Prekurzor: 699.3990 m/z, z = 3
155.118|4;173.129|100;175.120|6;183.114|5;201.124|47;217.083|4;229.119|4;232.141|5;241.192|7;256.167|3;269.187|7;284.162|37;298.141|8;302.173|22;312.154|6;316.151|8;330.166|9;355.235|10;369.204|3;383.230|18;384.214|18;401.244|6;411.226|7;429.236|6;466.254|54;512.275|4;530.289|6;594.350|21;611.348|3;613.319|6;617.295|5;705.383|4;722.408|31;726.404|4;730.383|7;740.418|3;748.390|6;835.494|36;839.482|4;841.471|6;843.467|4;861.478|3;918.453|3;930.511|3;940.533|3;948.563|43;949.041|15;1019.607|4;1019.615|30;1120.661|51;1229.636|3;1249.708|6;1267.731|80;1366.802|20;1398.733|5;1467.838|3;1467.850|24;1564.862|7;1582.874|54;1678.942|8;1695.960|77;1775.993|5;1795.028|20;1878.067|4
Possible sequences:
* SLTVLDTVFTALLQKPHGR | firm
Monoisotopic mass: 2095.1790 Da
Precursor error: -1.8 ppm
Backbone bonds with an ion: 16 of 18
Explained peaks: 175.12 y1; 232.14 y2; 369.20 y3; 466.25 y4; 594.35 y5; 722.41 y6; 835.49 y7; 1019.61 y9; 1120.66 y10; 1267.73 y11; 1366.80 y12; 1467.84 y13; 1582.87 y14; 1695.96 y15; 1795.03 y16; 201.12 b2; 302.17 b3; 401.24 b4; 705.38 y6-NH3; 1564.86 y14-H2O; 1678.94 y15-NH3; 839.48 y15-H2O++; 1878.07 y17-H2O; 183.11 b2-H2O; 284.16 b3-H2O; 383.23 b4-H2O; 611.35 b6-H2O; 173.13 a2; 217.08 int(DT); 229.12 int(LD); 298.14 int(DTV-H2O); 312.15 int(LDT-H2O); 316.15 int(DTV); 330.17 int(LDT); 355.24 int(LLQ); 429.24 int(TVLD)

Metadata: Sample origin: Enterobacter cloacae. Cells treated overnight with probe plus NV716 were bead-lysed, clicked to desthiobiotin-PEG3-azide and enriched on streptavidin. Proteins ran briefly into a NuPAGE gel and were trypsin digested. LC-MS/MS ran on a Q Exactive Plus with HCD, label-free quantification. Sample details: strain: ATCC 23355; material: cell lysate; extract: streptavidin enrichment of click-labelled proteins. Digestion protease: trypsin. The mass spectrometer used for acquisition was Q Exactive Plus. Note that fragments of known charge are reported as if singly charged.